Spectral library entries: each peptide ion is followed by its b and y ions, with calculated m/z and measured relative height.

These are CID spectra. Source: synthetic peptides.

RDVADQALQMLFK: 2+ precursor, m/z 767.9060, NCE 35
BEGIN PEAKS
272.135|6 b2
294.181|18 y2
343.167|2 b6++
371.204|3 b3
378.685|8 b7++
407.265|10 y3
425.746|1 y7++
435.227|13 b8++
442.241|7 b4
499.257|17 b9++
538.306|20 y4
547.289|2 y9++
557.268|100 b5
564.777|38 b10++
621.319|5 b11++
632.342|24 y11++
666.364|11 y5
685.326|16 b6
689.855|3 y12++
694.853|5 b12++
756.363|30 b7
779.448|5 y6
850.486|8 y7
869.448|29 b8
978.544|55 y8
997.506|52 b9
1093.571|4 y9
1128.547|47 b10
1164.608|3 y10
1241.631|63 b11
1263.677|7 y11
1378.703|3 y12
1388.699|28 b12
END PEAKS

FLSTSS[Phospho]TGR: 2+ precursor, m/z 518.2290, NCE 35
BEGIN PEAKS
175.119|2 y1
232.140|1 y2
261.160|37 b2
333.188|4 y3
348.192|9 b3
388.153|5 y7++
444.695|7 y8++
449.239|4 b4
500.186|53 y4
536.271|2 b5
587.219|10 y5
688.266|14 y6
775.298|100 y7
888.382|3 y8
END PEAKS

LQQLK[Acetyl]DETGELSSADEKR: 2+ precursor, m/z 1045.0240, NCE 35
BEGIN PEAKS
303.214|10 y2
370.208|14 b3
432.257|44 y3
483.293|9 b4
528.272|7 b9++
547.283|14 y4
596.794|3 y11++
618.321|21 y5
653.398|17 b5
661.315|2 y12++
692.851|1 b12++
705.353|41 y6
718.829|4 y13++
736.367|2 b13++
768.425|40 b6
792.385|75 y7
803.881|11 y14++
829.399|1 b15++
860.423|23 y15++
893.921|2 b16++
897.468|11 b7
905.469|70 y8
924.453|20 y16++
988.482|7 y17++
998.515|14 b8
1034.511|19 y9
1055.537|5 b9
1091.533|72 y10
1184.579|20 b10
1192.580|61 y11
1297.663|14 b11
1321.623|93 y12
1384.695|9 b12
1436.650|100 y13
1471.728|2 b13
1542.765|3 b14
1606.755|28 y14
1657.792|15 b15
1719.840|12 y15
1786.834|5 b16
1847.898|4 y16
1914.929|3 b17
END PEAKS

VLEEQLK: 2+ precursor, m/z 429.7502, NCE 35
BEGIN PEAKS
147.113|1 y1
213.160|28 b2
260.197|1 y2
342.202|3 b3
380.216|3 y6++
388.255|2 y3
517.298|8 y4
646.341|100 y5
712.388|3 b6
759.425|9 y6
END PEAKS

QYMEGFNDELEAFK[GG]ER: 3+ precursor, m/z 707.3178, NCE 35
BEGIN PEAKS
292.129|4 b2
304.162|8 y2
347.188|6 y4++
382.706|9 y5++
423.170|3 b3
447.227|5 y6++
503.769|12 y7++
546.299|23 y3
552.212|3 b4
568.291|6 y8++
609.234|3 b5
625.804|11 y9++
682.826|47 y10++
693.368|45 y4
756.302|17 b6
764.405|22 y5
784.871|100 y12++
849.392|50 y13++
870.345|7 b7
893.448|21 y6
908.896|5 b14++
914.912|32 y14++
973.417|7 b15++
996.444|11 y15++
1006.532|6 y7
1114.415|5 b9
END PEAKS

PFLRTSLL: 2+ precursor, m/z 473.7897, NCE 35
BEGIN PEAKS
245.186|28 y2
257.660|2 b4++
308.184|4 b5++
351.700|18 b6++
358.213|4 b3
408.242|70 b7++
425.263|1 y7++
433.266|3 y4
514.314|14 b4
589.367|16 y5
615.361|4 b5
702.451|100 y6
815.477|42 b7
849.519|25 y7
END PEAKS

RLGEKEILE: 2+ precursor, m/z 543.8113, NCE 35
BEGIN PEAKS
261.145|21 y2
270.192|4 b2
292.679|2 b5++
327.214|2 b3
357.201|4 b6++
374.229|1 y3
413.743|30 b7++
456.257|100 b4
465.761|5 y8++
470.285|64 b8++
503.271|4 y4
584.352|14 b5
631.366|3 y5
713.394|20 b6
826.478|39 b7
930.514|1 y8
939.562|3 b8
END PEAKS

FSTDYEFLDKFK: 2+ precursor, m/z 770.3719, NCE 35
BEGIN PEAKS
235.108|6 b2
294.181|20 y2
422.276|51 y3
451.182|17 b4
537.303|27 y4
545.284|23 y8++
602.798|10 y9++
614.246|7 b5
650.387|28 y5
653.322|100 y10++
697.319|70 b11++
743.288|21 b6
797.456|66 y6
890.357|7 b7
926.498|61 y7
1003.441|8 b8
1089.562|78 y8
1118.468|33 b9
1204.589|28 y9
1246.563|8 b10
1305.636|24 y10
1392.668|4 y11
1393.631|23 b11
END PEAKS

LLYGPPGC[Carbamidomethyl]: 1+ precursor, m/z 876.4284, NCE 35
BEGIN PEAKS
333.123|16 y3
390.239|2 b3
430.175|100 y4
487.197|55 y5
544.313|6 b5
641.366|3 b6
650.260|57 y6
698.387|16 b7
763.344|3 y7
END PEAKS

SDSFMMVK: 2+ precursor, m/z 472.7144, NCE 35
BEGIN PEAKS
147.113|10 y1
203.066|37 b2
246.181|10 y2
290.098|8 b3
371.685|4 y6++
377.222|14 y3
437.167|4 b4
508.262|18 y4
568.207|4 b5
655.331|20 y5
699.248|6 b6
742.363|100 y6
798.316|16 b7
END PEAKS